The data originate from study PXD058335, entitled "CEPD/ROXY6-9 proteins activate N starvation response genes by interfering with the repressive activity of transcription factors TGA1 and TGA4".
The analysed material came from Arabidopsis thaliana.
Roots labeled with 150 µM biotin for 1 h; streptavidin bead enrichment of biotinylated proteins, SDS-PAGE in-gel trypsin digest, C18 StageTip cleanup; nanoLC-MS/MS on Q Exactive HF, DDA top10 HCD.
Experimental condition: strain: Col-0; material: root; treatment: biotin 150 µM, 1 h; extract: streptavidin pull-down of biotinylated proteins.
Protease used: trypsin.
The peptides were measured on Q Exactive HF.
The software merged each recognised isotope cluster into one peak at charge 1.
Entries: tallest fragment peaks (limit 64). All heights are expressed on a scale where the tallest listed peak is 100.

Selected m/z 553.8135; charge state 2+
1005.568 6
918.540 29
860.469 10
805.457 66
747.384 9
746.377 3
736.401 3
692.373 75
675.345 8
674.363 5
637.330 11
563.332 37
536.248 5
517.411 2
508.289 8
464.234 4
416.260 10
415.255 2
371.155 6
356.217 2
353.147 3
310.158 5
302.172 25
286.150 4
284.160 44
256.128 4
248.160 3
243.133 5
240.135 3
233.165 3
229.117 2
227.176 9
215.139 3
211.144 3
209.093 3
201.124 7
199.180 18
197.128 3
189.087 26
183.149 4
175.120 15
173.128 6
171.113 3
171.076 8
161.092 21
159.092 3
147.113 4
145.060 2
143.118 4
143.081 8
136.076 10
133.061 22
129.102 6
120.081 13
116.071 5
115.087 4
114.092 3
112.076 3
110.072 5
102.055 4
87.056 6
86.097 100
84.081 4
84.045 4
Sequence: TSLLEFLQR - very high
Modified residues: none
Formula: C50H83N13O15
Precursor error: -0.6 ppm
Backbone bonds with an ion: 7 of 8
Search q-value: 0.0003
Observed mass: 1105.612 Da
What each peak is:
ion	m/z
y(1)	175.120
y(3)	416.260
y(4)	563.332
y(5)	692.373
y(6)	805.457
y(7)	918.540
y(8)	1005.568
b(2)	189.087
b(3)	302.172
b(4)	415.255
y(2)-NH3	286.150
y(5)-H2O	674.363
y(5)-NH3	675.345
b(2)-H2O	171.076
b(3)-H2O	284.160
a(2)	161.092
int. SL-CO	173.128
int. LL-CO	199.180
int. SL	201.124
int. LE-CO	215.139
int. LL	227.176
int. LE	243.133
int. LLE	356.217
immonium E-H2O	84.045
immonium L/I	86.097
immonium E	102.055
immonium F	120.081